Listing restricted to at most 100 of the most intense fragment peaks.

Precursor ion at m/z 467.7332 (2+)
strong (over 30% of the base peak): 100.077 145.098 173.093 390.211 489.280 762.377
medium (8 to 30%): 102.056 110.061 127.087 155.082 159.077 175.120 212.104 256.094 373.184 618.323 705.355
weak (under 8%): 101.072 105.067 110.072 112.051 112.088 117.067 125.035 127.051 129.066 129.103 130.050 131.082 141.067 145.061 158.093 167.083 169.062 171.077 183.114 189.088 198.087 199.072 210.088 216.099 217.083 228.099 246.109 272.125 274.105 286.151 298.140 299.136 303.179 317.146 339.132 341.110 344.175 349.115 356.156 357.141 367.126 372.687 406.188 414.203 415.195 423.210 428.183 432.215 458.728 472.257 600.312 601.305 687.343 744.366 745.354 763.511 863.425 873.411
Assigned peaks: 101.072 (imm. Q), 102.056 (imm. E), 112.088 (imm. R-NH3), 117.067 (int(GS-CO)), 127.051 (int(GS-H2O)), 131.082 (int(TG-CO)), 141.067 (int(TG-H2O)), 145.061 (int(GS)), 145.098 (a2), 155.082 (b2-H2O), 158.093 (y1-NH3), 159.077 (int(TG)), 173.093 (b2), 175.120 (y1), 189.088 (int(SE-CO)), 198.087 (int(SQ-H2O)), 199.072 (int(SE-H2O)), 212.104 (b3-H2O), 216.099 (int(SQ)), 217.083 (int(SE)), 228.099 (int(TGS-H2O)), 246.109 (int(TGS)), 256.094 (int(GSE-H2O)), 274.105 (int(GSE)), 286.151 (y2-NH3), 299.136 (b4-H2O), 303.179 (y2), 317.146 (b4), 344.175 (y6-H2O 2+), 372.687 (y7-H2O 2+), 373.184 (y3-NH3), 390.211 (y3), 423.210 (y8-H2O 2+), 428.183 (b5-H2O), 432.215 (y8 2+), 458.728 (prec-H2O 2+), 472.257 (y4-NH3), 489.280 (y4), 600.312 (y5-H2O), 618.323 (y5), 687.343 (y6-H2O), 705.355 (y6), 744.366 (y7-H2O), 745.354 (y7-NH3), 762.377 (y7), 863.425 (y8)
ID: ATGSEVSQR
P(correct): 99%
Alternative assignments: none
Mods: none; Theoretical neutral mass: 933.4516 Da; Precursor mass error: +0.3 ppm; Backbone bonds with an ion: 8 of 8; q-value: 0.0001; Source protein: Desmoplakin (DSP, P15924); Species: Homo sapiens; Residues the ladder does not order: none

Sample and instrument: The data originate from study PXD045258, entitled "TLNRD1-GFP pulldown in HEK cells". This sample is of Homo sapiens origin. Sample details: strain: HEK293T; material: cell lysate; genotype: transient expression of GFP; treatment: GFP bait (control); medium: DMEM with 10% fetal bovine serum; extract: GFP-Trap pulldown. Enzyme: trypsin. Mass spectrometer Orbitrap Fusion Lumos, fragmentation HCD.